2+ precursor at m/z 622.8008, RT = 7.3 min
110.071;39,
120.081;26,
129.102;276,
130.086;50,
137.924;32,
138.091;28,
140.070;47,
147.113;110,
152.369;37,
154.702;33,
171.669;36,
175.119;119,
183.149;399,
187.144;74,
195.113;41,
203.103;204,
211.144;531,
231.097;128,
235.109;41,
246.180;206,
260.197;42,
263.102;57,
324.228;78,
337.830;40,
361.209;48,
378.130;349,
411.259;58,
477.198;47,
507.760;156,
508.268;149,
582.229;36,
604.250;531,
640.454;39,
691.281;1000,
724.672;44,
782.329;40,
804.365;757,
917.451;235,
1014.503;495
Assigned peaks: y1 at 175.12, internal PL-CO at 183.15, a2 at 203.10, internal PL at 211.14, b2 at 231.10, internal PLI at 324.23, internal PLIS at 411.26, y9++ at 507.76, y5 at 604.25, y6 at 691.28, y7 at 804.37, y8 at 917.45, y9 at 1014.50
Candidates: {"TEPLISPGC[Carbamidomethyl]DR": "99%"}
PTMs: carbamidomethylation on C9
Chemical formula: C51H85N15O19S
Theoretical neutral mass: 1243.5867 Da
Precursor error: +0.3 ppm
Explained intensity: 70%
Backbone bonds with an ion: 6 of 10
Observed mass: 1243.587 Da
Residues whose order the peaks leave open: T1-E2, P7-D10

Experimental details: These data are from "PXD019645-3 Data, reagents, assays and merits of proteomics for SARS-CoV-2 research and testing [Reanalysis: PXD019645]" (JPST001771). Sample details: material: cells. For digestion, trypsin was used. Spectrometer: Orbitrap Fusion Lumos.